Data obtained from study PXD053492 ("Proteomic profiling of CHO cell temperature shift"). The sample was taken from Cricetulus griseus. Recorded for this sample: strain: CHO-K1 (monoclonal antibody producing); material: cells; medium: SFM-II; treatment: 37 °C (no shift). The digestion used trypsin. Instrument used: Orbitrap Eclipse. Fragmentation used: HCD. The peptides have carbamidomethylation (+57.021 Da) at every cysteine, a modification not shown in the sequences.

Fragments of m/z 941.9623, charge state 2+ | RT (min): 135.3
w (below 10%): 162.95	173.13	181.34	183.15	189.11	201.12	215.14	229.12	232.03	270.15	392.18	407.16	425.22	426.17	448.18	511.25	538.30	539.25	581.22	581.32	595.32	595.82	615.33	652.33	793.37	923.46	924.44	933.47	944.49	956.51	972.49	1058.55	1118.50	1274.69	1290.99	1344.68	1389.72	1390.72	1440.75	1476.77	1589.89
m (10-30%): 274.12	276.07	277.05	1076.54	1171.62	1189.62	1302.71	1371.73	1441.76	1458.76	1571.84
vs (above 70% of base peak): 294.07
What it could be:
1. LDYFLLSHSLLSSLCD, very strong, 99%
Modifications: only the fixed ones | Precursor error: -4.4 ppm | Termini: one end was not made by the enzyme | Residues the ladder does not order: L1-D2, S7-S9, C15-D16
Assigned peaks: 294.07 y2, 1302.71 b11, 1189.62 b10, 1076.54 b9, 1171.62 b10-H2O, 1571.84 b14-H2O, 1458.76 b13-H2O, 276.07 y2-H2O, 274.12 int(LC), 1371.73 b12-H2O, 201.12 a2, 1058.55 b9-H2O, 392.18 b3, 581.22 y5, 1390.72 b12 13C, 229.12 b2, 652.33 b5, 448.18 int(SSLC), 407.16 y3, 426.17 int(DYF), 1476.77 b13, 1344.68 y12, 1589.89 b14, 1389.72 b12, 933.47 precursor-NH3^2+, 1118.50 y10, 539.25 b4, 595.32 b10^2+, 511.25 a4